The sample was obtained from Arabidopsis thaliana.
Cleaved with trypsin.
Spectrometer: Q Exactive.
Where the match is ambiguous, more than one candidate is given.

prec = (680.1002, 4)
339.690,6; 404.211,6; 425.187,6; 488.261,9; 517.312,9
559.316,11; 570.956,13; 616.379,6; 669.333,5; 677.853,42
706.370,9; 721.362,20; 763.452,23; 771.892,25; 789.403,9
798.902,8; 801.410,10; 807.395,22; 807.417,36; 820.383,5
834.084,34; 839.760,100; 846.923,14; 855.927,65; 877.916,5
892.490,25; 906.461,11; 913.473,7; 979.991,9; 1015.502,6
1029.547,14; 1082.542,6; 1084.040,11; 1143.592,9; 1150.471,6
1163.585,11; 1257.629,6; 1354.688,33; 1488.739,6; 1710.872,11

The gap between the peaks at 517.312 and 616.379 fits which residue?
A difference of 99.067 is observed; it matches valine (V), residue mass 99.068.

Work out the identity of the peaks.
{"y(5)": 517.312, "y(6)": 616.379, "y(7)": 763.452, "y(8)": 892.490, "y(9)": 1029.547, "y(10)": 1143.592, "y(11)": 1257.629, "y(12)": 1354.688, "y(12)^2+": 677.853, "y(13)^2+": 721.362, "y(14)^2+": 771.892, "y(15)^2+": 807.395, "y(16)": 1710.872, "y(16)^2+": 855.927, "y(16)^3+": 570.956, "y(17)^2+": 906.461, "y(18)^2+": 979.991, "y(19)^2+": 1015.502, "y(20)^2+": 1084.040, "y(23)^3+": 807.417, "y(24)^3+": 839.760, "y(12)-NH3^2+": 669.333, "y(15)-NH3^2+": 798.902, "y(16)-H2O^2+": 846.923, "int(PPGVH)": 488.261}

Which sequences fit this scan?
VTPPGVHAFTPATSPNNHEFVAVATR (prob. 99%)

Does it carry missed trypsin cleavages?
None present.

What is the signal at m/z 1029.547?
m/z 1029.547 is identified as y(9), representing the last 9 residues (HEFVAVATR), charge 1+.

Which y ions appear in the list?
y5, y6, y7, y8, y9, y10, y11, y12, y13, y14, y15, y16, y17, y18, y19, y20, y23 and y24.

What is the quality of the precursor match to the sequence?
The calculated m/z is 680.1003, so the error is -0.2 ppm.